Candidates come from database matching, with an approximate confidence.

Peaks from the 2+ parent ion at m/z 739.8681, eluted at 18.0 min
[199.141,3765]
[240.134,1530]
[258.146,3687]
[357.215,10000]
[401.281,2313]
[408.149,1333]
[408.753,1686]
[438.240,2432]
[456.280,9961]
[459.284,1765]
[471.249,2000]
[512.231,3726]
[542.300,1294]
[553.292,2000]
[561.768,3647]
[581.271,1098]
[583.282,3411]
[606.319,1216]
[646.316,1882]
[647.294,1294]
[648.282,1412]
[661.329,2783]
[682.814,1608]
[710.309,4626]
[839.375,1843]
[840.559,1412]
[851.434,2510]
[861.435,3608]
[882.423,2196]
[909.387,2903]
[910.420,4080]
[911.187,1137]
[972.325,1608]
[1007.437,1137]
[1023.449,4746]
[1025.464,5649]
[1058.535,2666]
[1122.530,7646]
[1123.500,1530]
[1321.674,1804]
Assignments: 357.22 is b4+, 456.28 is b5+, 1122.53 is y10+, 1023.45 is y9+, 710.31 is y6+, 512.23 is y9++, 258.15 is b3+, 561.77 is y10++, 553.29 is b6-NH3+, 646.32 is y6-CH4SO+, 240.13 is b3-H2O+, 581.27 is y5+
Sequence: SAVVVNAQESTM[+15.9949]AR
Confidence in the match: 0.90
Theoretical neutral mass: 1477.7195 Da; Precursor error: +1.5 ppm; Bonds covered: 5 of 13; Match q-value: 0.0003; Protein match: Glutamine--fructose-6-phosphate aminotransferase [isomerizing] (glmS, Q9ABV2); Location: 366-379; Neutral mass: 1477.722 Da; Residues whose order the peaks leave open: S1-V3, N6-Q8, S10-R14

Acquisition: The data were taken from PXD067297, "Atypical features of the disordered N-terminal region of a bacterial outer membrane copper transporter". Sampled organism(s): Caulobacter vibrioides NA1000. Recorded for this sample: strain: NA1000; medium: PYE. The peptides result from digestion with trypsin. Recorded on timsTOF Pro.